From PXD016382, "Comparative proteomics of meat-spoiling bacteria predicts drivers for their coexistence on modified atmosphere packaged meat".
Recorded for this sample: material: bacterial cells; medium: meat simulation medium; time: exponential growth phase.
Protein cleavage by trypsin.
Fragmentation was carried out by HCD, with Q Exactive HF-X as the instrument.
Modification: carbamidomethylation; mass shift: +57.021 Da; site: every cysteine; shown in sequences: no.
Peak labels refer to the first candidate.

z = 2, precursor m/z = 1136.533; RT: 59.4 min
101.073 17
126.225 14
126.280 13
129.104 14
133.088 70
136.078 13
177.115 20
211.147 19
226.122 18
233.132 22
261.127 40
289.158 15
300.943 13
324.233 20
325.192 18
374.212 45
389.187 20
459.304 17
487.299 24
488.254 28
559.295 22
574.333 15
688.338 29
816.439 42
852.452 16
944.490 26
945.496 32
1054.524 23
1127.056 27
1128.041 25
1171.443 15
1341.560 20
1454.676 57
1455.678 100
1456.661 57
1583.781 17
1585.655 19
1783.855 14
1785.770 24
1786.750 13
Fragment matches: b3 at 374.212, b2 at 261.127, b4 at 487.299, y15 at 1785.770, a2 at 233.132, int PII at 324.233, y11 at 1341.560, y13 at 1585.655, a4 at 459.304, b5 at 574.333, y1-18 at 129.104, Y immonium at 136.078
Leading candidate: YPIISIEDGLDENDW(diox)EGFK
Chance of being right: 0.35
Lower-ranked matches: -
Precursor neutral mass: 2271.051 Da